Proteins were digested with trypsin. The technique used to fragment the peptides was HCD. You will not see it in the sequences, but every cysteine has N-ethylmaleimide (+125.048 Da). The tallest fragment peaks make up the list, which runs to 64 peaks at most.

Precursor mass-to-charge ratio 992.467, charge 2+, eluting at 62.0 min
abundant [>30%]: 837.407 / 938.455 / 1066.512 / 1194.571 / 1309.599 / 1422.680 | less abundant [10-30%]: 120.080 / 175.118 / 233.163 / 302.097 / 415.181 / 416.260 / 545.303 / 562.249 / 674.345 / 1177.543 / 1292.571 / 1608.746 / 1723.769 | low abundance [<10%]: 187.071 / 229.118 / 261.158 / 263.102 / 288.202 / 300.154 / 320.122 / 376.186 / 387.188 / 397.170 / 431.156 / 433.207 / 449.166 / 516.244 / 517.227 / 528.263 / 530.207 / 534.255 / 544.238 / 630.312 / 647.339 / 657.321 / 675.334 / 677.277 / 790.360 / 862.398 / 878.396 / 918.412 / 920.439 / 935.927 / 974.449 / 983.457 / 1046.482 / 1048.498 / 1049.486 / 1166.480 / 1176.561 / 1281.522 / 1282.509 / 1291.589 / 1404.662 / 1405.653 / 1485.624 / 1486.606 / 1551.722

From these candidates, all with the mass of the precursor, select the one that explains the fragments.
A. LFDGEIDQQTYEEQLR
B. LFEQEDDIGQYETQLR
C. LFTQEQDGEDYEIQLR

A, i.e. LFDGEIDQQTYEEQLR.

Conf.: 0.99
Fragment annotation: 120.080 (Imm-F), 175.118 (y1), 187.071 (internal GE), 229.118 (internal ID), 233.163 (a2), 261.158 (b2), 263.102 (internal FD), 288.202 (y2), 300.154 (internal GEI), 302.097 (internal DGE), 320.122 (internal FDG), 376.186 (b3), 415.181 (internal DGEI), 416.260 (y3), 433.207 (b4), 449.166 (internal FDGE), 534.255 (a5), 544.238 (b5-H2O), 545.303 (y4), 562.249 (b5), 647.339 (a6), 657.321 (b6-H2O), 674.345 (y5), 675.334 (b6), 790.360 (b7), 837.407 (y6), 918.412 (b8), 920.439 (y7-H2O), 935.927 (y15++), 938.455 (y7), 983.457 (prec-H2O++), 1046.482 (b9), 1048.498 (y8-H2O), 1049.486 (y8-NH3), 1066.512 (y8), 1176.561 (y9-H2O), 1177.543 (y9-NH3), 1194.571 (y9), 1291.589 (y10-H2O), 1292.571 (b11-H2O), 1309.599 (y10), 1404.662 (y11-H2O), 1405.653 (y11-NH3), 1422.680 (y11), 1551.722 (y12), 1608.746 (y13), 1723.769 (y14)